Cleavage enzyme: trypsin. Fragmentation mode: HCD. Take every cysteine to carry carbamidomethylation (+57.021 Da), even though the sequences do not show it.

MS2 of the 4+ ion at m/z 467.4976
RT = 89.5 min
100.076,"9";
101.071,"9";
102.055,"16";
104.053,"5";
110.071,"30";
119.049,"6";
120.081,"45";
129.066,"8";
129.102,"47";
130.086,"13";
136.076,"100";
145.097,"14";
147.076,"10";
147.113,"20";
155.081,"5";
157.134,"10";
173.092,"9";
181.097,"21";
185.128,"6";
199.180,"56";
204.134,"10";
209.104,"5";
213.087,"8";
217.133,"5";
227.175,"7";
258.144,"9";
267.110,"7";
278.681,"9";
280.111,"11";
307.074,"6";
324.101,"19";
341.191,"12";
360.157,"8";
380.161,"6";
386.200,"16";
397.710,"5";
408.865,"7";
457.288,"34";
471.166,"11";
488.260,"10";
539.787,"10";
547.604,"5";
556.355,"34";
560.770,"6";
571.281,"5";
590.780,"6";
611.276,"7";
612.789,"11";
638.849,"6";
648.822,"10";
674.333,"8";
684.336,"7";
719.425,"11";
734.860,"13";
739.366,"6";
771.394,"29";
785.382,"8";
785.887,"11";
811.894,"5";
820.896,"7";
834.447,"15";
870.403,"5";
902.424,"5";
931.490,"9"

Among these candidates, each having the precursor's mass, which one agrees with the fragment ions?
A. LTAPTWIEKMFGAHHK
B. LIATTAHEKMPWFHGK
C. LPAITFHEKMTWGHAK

B, that is, LIATTAHEKMPWFHGK. b and y ions that find a matching peak: 1 for A, 15 for B and 3 for C.

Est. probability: 0.99
Peak annotations: 147.113 is y1, 204.134 is y2, 341.191 is y3, 488.260 is y4, 674.333 is y5, 771.394 is y6, 386.200 is y6^2, 902.424 is y7, 648.822 is y10^2, 684.336 is y11^2, 734.860 is y12^2, 785.382 is y13^2, 820.896 is y14^2, 547.604 is y14^3, 227.175 is b2, 129.102 is y1-H2O, 130.086 is y1-NH3, 571.281 is y9-H2O^2, 811.894 is y14-H2O^2, 539.787 is b10-H2O^2, 199.180 is a2, 102.055 is imm E, 104.053 is imm M, 110.071 is imm H, 120.081 is imm F, 785.887 is y13^2 isotope